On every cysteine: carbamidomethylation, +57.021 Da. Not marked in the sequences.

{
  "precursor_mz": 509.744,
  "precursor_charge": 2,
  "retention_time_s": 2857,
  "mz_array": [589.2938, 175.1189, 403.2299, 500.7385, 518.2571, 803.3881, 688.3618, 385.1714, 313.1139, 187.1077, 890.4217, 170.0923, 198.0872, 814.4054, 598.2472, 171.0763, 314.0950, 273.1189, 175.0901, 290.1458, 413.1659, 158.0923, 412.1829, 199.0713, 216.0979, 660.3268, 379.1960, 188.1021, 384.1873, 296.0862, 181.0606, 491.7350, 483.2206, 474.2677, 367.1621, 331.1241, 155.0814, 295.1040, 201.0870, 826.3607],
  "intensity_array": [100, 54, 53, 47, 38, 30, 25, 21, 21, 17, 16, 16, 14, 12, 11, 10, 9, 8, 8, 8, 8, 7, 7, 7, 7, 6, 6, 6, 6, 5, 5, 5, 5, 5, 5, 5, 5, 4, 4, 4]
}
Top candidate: QSDVADLDR
Estimated probability: 0.99
Lower-ranked matches: none
Intensity explained: 78%
Bond coverage: 8 of 8
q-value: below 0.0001
Species: Ruegeria pomeroyi
Measured neutral mass: 1017.473 Da
Peak identities: y1 175.1189 | y2 290.1458 | y3 403.2299 | y4 518.2571 | y5 589.2938 | y6 688.3618 | y7 803.3881 | y8 890.4217 | b2 216.0979 | b3 331.1241 | y1-NH3 158.0923 | y2-NH3 273.1189 | b2-H2O 198.0872 | b2-NH3 199.0713 | b3-H2O 313.1139 | b3-NH3 314.0950 | b4-H2O 412.1829 | b4-NH3 413.1659 | b5-H2O 483.2206 | b6-H2O 598.2472 | b8-H2O 826.3607 | a2 188.1021 | parent-H2O²⁺ 500.7385

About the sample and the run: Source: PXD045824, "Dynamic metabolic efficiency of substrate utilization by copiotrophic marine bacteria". Species listed for the study: Alteromonas macleodii and Ruegeria pomeroyi DSS-3. Conditions of this sample: strain: DSS-3; material: cells; medium: acetate. Cleaved with trypsin. Run on Orbitrap Fusion.